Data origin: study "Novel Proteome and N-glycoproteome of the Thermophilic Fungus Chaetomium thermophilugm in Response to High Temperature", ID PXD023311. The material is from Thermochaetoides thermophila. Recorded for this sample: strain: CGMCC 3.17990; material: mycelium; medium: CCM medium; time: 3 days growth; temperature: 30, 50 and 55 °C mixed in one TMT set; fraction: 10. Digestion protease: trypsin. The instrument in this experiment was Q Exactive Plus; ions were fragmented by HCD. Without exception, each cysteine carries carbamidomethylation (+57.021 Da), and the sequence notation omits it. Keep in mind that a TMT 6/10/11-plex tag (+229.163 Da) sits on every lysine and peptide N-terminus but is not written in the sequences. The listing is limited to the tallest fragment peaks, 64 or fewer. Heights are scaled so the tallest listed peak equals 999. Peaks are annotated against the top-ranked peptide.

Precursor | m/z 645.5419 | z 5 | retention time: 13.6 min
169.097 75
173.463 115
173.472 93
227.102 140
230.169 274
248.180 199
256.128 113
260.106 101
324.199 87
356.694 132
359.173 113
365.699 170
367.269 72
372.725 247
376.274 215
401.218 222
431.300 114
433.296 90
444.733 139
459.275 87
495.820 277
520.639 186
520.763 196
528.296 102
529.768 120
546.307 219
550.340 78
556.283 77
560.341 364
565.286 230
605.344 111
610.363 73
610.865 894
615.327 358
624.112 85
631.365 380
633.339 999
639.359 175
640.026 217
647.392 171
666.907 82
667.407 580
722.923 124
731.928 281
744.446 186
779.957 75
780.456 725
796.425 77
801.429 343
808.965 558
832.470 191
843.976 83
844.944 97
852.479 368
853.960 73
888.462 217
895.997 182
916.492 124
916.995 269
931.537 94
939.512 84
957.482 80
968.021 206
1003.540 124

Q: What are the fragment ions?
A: 633.34 (b5+), 610.87 (y6++), 780.46 (y9++), 667.41 (y7++), 808.97 (y10++), 852.48 (y11++), 560.34 (y5++), 615.33 (b5-H2O+), 801.43 (b7+), 731.93 (y8++), 495.82 (y4++), 230.17 (intact tag), 546.31 (b4+), 888.46 (b8+), 376.27 (y1+), 968.02 (y14++), 520.64 (y9+++), 896.00 (y12++), 227.10 (internal PE), 722.92 (y8-H2O++), 1003.54 (y15++), 431.30 (y3++), 256.13 (internal SPA), 605.34 (a5+), 528.30 (b4-H2O+), 459.28 (b3+), 939.51 (y13++), 957.48 (b9-H2O+), 169.10 (internal PA), 367.27 (y2++)

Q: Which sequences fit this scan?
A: ASASSPASSTAAAGSSSGPELTEEQKK
Match confidence: 99%

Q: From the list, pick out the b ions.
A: b3, b4, b5, b7 and b8.

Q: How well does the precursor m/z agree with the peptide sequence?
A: The calculated m/z is 645.5438, so the error is -2.9 ppm.